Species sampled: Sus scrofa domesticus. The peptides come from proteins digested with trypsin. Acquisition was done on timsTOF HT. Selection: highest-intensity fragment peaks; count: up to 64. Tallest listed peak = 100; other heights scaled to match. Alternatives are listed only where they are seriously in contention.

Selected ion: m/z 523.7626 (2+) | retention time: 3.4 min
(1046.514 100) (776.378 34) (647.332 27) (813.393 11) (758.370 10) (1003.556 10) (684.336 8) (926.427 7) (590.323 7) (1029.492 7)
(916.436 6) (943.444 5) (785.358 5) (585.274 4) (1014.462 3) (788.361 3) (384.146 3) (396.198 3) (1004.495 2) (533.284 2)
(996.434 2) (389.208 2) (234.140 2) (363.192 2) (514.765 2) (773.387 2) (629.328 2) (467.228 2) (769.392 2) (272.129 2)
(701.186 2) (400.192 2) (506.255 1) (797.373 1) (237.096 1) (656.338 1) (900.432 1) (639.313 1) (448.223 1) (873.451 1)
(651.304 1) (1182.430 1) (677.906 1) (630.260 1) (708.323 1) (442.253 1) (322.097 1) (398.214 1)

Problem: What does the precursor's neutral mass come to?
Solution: 1045.511 Da, i.e. (m/z − 1.00728) × 2.

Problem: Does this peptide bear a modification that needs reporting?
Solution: None.

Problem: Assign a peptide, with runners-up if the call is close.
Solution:
1. NREGGAVESK | 99%

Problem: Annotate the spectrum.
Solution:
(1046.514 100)[n/a] (776.378 34)[y8] (647.332 27)[y7] (813.393 11)[b8] (758.370 10)[y8-H2O] (1003.556 10)[n/a] (684.336 8)[b7] (926.427 7)[n/a] (590.323 7)[y6] (1029.492 7)[n/a]
(916.436 6)[n/a] (943.444 5)[n/a] (785.358 5)[n/a] (585.274 4)[b6] (1014.462 3)[n/a] (788.361 3)[n/a] (384.146 3)[n/a] (396.198 3)[n/a] (1004.495 2)[n/a] (533.284 2)[y5]
(996.434 2)[n/a] (389.208 2)[n/a] (234.140 2)[n/a] (363.192 2)[y3] (514.765 2)[p-H2O++] (773.387 2)[n/a] (629.328 2)[y7-H2O] (467.228 2)[n/a] (769.392 2)[n/a] (272.129 2)[n/a]
(701.186 2)[n/a] (400.192 2)[b3] (506.255 1)[n/a] (797.373 1)[n/a] (237.096 1)[n/a] (656.338 1)[n/a] (900.432 1)[b9] (639.313 1)[n/a] (448.223 1)[n/a] (873.451 1)[n/a]
(651.304 1)[n/a] (1182.430 1)[n/a] (677.906 1)[n/a] (630.260 1)[n/a] (708.323 1)[n/a] (442.253 1)[n/a] (322.097 1)[n/a] (398.214 1)[n/a]

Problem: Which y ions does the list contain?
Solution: y3, y5, y6, y7 and y8.

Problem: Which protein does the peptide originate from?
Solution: Fibrinogen alpha chain (A0A8D1JIP8), residues 645 to 654; the same sequence is also encoded elsewhere (other genes: 15).